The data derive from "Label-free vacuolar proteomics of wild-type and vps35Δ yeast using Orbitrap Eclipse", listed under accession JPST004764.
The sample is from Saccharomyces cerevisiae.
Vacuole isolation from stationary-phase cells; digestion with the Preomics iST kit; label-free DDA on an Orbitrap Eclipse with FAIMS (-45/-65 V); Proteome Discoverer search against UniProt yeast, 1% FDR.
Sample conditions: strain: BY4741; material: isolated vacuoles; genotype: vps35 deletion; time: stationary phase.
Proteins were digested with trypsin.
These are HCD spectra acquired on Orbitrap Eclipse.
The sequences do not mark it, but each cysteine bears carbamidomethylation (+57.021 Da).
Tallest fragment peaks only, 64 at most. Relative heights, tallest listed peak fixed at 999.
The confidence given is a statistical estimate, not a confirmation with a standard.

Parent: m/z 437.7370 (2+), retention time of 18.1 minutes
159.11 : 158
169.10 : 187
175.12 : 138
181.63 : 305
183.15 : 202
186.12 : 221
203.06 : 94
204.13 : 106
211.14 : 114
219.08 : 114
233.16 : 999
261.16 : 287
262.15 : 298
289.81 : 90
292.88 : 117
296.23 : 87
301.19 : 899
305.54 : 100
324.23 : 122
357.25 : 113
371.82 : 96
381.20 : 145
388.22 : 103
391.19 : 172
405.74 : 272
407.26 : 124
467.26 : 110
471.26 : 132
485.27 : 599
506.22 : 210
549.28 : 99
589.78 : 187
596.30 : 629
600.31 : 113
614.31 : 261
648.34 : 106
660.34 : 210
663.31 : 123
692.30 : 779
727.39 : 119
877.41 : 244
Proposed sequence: FLEPSPGK (confidence 0.99)
Elemental formula: C41H63N9O12
Calculated mass: 873.4596 Da
Explained intensity: 45%
Bonds covered: 6 of 7
From protein: Ribosome biogenesis protein NSA1 (NSA1, P53136)
Position in protein: 253-260
Observed mass: 873.459 Da
Peak identities: y2-H2O+ 186.12, y2+ 204.13, a2+ 233.16, b2+ 261.16, y3+ 301.19, y4+ 388.22, y5-H2O+ 467.26, y5+ 485.27, y6-H2O+ 596.30, y6+ 614.31, y7+ 727.39